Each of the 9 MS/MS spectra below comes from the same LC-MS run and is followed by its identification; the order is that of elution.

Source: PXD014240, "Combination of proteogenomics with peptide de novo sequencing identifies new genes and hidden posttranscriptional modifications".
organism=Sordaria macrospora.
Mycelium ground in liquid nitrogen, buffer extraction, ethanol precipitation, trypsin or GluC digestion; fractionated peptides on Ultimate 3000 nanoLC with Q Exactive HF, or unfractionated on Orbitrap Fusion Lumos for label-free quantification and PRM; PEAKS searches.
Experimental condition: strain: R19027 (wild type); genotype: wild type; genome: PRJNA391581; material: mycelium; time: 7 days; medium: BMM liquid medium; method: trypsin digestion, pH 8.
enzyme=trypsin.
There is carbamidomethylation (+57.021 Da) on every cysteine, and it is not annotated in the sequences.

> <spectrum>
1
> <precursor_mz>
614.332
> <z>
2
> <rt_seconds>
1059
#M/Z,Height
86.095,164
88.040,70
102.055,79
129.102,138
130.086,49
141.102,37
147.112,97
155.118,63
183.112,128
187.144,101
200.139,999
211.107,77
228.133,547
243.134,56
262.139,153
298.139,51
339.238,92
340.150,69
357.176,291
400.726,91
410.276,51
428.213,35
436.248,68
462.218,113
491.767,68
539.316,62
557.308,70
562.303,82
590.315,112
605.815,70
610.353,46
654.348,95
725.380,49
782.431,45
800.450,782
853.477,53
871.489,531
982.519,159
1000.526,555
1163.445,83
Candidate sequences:
1. NLEAPLKAEDK: 99%
Matched peaks: 86.095 [imm L/I] | 88.040 [imm D] | 102.055 [imm E] | 129.102 [y(1)-H2O] | 130.086 [y(1)-NH3] | 147.112 [y(1)] | 200.139 [a(2)] | 211.107 [b(2)-NH3] | 228.133 [b(2)] | 243.134 [internal LE] | 262.139 [y(2)] | 298.139 [internal EAP] | 339.238 [internal PLK] | 340.150 [b(3)-NH3] | 357.176 [b(3)] | 400.726 [y(7)²⁺] | 410.276 [internal APLK] | 428.213 [b(4)] | 436.248 [y(8)²⁺] | 462.218 [y(4)] | 491.767 [y(9)-H2O²⁺] | 539.316 [internal PLKAE] | 557.308 [y(10)²⁺] | 590.315 [y(5)] | 605.815 [parent-NH3²⁺] | 654.348 [internal PLKAED] | 782.431 [y(7)-H2O] | 800.450 [y(7)] | 853.477 [y(8)-H2O] | 871.489 [y(8)] | 982.519 [y(9)-H2O] | 1000.526 [y(9)]

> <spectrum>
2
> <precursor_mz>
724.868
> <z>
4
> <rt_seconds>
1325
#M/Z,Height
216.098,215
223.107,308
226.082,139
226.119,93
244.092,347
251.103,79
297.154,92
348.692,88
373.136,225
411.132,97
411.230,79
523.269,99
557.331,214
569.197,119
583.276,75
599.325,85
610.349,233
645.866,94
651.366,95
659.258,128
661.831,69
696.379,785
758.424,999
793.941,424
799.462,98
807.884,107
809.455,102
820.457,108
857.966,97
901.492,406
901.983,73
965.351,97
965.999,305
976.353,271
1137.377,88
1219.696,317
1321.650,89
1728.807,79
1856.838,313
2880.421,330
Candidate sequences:
1. RAASHKENQAEVYENELQNKPEAIK: 90%
Matched peaks: 523.269 [b(5)] | 651.366 [b(6)] | 799.462 [y(7)] | 1321.650 [b(12)] | 1856.838 [b(16)]

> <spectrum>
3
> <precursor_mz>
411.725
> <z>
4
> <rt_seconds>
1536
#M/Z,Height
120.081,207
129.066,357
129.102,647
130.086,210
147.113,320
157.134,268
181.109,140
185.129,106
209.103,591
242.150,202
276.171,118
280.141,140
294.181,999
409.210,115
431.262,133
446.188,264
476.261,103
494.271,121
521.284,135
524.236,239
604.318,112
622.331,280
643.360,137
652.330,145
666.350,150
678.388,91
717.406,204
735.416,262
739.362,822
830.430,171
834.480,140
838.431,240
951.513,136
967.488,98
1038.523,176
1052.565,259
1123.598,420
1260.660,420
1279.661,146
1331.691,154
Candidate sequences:
1. AGAIAHATLVSKDDFK: 99%
Matched peaks: 120.081 [imm F] | 129.066 [b(2)] | 129.102 [y(1)-H2O] | 130.086 [y(1)-NH3] | 147.113 [y(1)] | 157.134 [internal AI-CO] | 181.109 [internal AH-CO] | 185.129 [internal AI] | 209.103 [internal AH] | 242.150 [internal GAI] | 276.171 [y(2)-H2O] | 280.141 [internal AHA] | 294.181 [y(2)] | 409.210 [y(3)] | 446.188 [internal SKDD] | 476.261 [y(8)²⁺] | 521.284 [b(6)] | 524.236 [y(4)] | 652.330 [y(5)] | 666.350 [y(12)²⁺] | 739.362 [y(6)] | 838.431 [y(7)] | 951.513 [y(8)] | 1052.565 [y(9)] | 1123.598 [y(10)] | 1260.660 [y(11)] | 1331.691 [y(12)]

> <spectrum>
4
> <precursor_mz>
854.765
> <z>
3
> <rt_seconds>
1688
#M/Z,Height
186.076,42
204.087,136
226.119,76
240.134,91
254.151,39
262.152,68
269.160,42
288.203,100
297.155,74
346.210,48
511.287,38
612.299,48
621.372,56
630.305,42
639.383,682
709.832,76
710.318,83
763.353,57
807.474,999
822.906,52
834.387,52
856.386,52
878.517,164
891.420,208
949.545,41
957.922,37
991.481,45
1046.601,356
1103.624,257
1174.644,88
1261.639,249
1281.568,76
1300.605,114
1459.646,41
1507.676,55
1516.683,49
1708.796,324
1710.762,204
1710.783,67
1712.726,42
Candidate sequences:
1. EGSEKVNGTGPSSSAAGPAAPAPPVAQK: 90%
Matched peaks: 226.119 [internal AGP] | 240.134 [internal PAA] | 297.155 [internal AAGP] | 346.210 [y(3)] | 612.299 [b(6)-H2O] | 630.305 [b(6)] | 639.383 [y(6)] | 807.474 [y(8)] | 834.387 [b(19)-NH3²⁺] | 878.517 [y(9)] | 949.545 [y(10)] | 1046.601 [y(11)] | 1103.624 [y(12)] | 1174.644 [y(13)] | 1459.646 [b(16)] | 1516.683 [b(17)]

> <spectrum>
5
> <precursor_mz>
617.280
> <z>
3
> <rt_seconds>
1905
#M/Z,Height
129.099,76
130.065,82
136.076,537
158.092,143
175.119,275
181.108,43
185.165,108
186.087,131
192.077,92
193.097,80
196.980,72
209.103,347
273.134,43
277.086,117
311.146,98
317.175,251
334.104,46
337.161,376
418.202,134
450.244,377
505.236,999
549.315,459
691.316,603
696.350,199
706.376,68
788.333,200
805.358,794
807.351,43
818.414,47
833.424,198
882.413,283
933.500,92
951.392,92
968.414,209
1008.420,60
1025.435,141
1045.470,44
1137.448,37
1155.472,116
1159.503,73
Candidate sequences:
1. AHQLVM[Oxidation]EGYNWSQDR: 99%
Matched peaks: 136.076 [imm Y] | 158.092 [y(1)-NH3] | 175.119 [y(1)] | 181.108 [a(2)] | 209.103 [b(2)] | 277.086 [internal M[Oxidation]E] | 334.104 [internal M[Oxidation]EG] | 337.161 [b(3)] | 418.202 [y(3)] | 450.244 [b(4)] | 505.236 [y(4)] | 549.315 [b(5)] | 691.316 [y(5)] | 696.350 [b(6)] | 788.333 [y(6)-NH3] | 805.358 [y(6)] | 818.414 [b(8)-CH4SO] | 882.413 [b(8)] | 951.392 [y(7)-NH3] | 968.414 [y(7)] | 1008.420 [y(8)-NH3] | 1025.435 [y(8)] | 1045.470 [b(9)] | 1137.448 [y(9)-NH3] | 1159.503 [b(10)]

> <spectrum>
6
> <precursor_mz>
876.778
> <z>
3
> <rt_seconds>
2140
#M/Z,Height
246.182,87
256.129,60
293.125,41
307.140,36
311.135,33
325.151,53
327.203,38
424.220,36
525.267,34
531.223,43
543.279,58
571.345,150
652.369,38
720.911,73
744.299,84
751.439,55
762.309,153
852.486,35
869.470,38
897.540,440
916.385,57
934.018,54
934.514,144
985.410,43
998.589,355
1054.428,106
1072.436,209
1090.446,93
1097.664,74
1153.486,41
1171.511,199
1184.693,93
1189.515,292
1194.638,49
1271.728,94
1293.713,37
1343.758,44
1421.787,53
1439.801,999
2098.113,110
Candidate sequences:
1. MPSSQSGSPGSSVPASSVTPTKPVEVK: 90%
Matched peaks: 246.182 [y(2)] | 256.129 [internal PAS] | 327.203 [internal PTK] | 525.267 [internal PGSSVP] | 531.223 [b(5)] | 543.279 [internal PASSVT] | 571.345 [y(5)] | 652.369 [internal PTKPVE] | 744.299 [b(8)-H2O] | 762.309 [b(8)] | 897.540 [y(8)] | 916.385 [b(10)] | 934.018 [y(19)²⁺] | 985.410 [b(11)-H2O] | 998.589 [y(9)] | 1072.436 [b(12)-H2O] | 1090.446 [b(12)] | 1097.664 [y(10)] | 1171.511 [b(13)-H2O] | 1184.693 [y(11)] | 1189.515 [b(13)] | 1271.728 [y(12)] | 1421.787 [y(14)-H2O] | 1439.801 [y(14)] | 2098.113 [y(22)]

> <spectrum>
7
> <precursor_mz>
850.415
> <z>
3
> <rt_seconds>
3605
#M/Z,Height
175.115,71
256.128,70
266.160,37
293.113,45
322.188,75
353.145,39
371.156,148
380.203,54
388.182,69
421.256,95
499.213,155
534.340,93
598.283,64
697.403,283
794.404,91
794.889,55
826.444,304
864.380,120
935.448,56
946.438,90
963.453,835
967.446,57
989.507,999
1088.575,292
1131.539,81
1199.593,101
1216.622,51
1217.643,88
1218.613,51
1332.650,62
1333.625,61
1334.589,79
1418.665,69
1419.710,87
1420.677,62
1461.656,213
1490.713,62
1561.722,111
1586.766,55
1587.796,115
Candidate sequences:
1. KHNPEEEVPASDQVYEYIVFR: 99%
Matched peaks: 256.128 [internal PAS] | 266.160 [b(2)] | 293.113 [internal YE] | 322.188 [y(2)] | 371.156 [internal PASD] | 380.203 [b(3)] | 421.256 [y(3)] | 499.213 [internal PASDQ] | 534.340 [y(4)] | 598.283 [internal PASDQV] | 697.403 [y(5)] | 826.444 [y(6)] | 864.380 [b(7)] | 963.453 [b(8)] | 989.507 [y(7)] | 1088.575 [y(8)] | 1131.539 [b(10)] | 1216.622 [y(9)] | 1461.656 [b(13)] | 1586.766 [y(13)]

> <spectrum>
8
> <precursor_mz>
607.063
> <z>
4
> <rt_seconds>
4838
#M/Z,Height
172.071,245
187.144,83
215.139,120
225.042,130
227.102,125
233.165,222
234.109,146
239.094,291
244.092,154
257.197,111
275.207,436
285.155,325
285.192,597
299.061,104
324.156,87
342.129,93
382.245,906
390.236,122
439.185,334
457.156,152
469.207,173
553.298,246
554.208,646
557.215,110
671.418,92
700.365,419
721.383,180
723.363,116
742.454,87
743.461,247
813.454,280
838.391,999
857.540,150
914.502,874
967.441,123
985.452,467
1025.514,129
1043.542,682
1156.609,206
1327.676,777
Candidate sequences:
1. KGVPPEDDFLGNLETLFYDKK: 99%
Matched peaks: 172.071 [internal GN] | 187.144 [internal TL-CO] | 215.139 [internal TL] | 227.102 [internal PE] | 257.197 [a(3)] | 275.207 [y(2)] | 285.155 [internal LGN] | 285.192 [b(3)] | 324.156 [internal PPE] | 342.129 [internal PED] | 382.245 [b(4)] | 390.236 [y(3)] | 439.185 [internal PPED] | 457.156 [internal PEDD] | 553.298 [y(4)] | 554.208 [internal PPEDD] | 700.365 [y(5)] | 723.363 [b(7)] | 813.454 [y(6)] | 838.391 [b(8)] | 914.502 [y(7)] | 967.441 [b(9)-H2O] | 985.452 [b(9)] | 1025.514 [y(8)-H2O] | 1043.542 [y(8)] | 1156.609 [y(9)] | 1327.676 [y(11)]

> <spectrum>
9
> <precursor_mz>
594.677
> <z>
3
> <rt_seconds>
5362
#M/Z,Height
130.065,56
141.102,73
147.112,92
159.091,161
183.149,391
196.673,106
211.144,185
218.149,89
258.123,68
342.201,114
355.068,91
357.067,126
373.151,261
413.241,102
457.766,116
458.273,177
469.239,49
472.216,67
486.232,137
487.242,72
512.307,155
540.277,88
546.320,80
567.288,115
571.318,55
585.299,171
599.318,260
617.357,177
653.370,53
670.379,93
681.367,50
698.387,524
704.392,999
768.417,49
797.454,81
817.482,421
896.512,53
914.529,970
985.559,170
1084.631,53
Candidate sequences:
1. WADILVVAPLSANTLAK: 99%
Matched peaks: 147.112 [y(1)] | 159.091 [imm W] | 183.149 [internal PL-CO] | 211.144 [internal PL] | 218.149 [y(2)] | 258.123 [b(2)] | 342.201 [internal DIL] | 373.151 [b(3)] | 413.241 [internal ADIL] | 457.766 [y(9)²⁺] | 486.232 [b(4)] | 546.320 [y(5)] | 571.318 [a(5)] | 599.318 [b(5)] | 617.357 [y(6)] | 698.387 [b(6)] | 704.392 [y(7)] | 797.454 [b(7)] | 817.482 [y(8)] | 896.512 [y(9)-H2O] | 914.529 [y(9)] | 985.559 [y(10)] | 1084.631 [y(11)]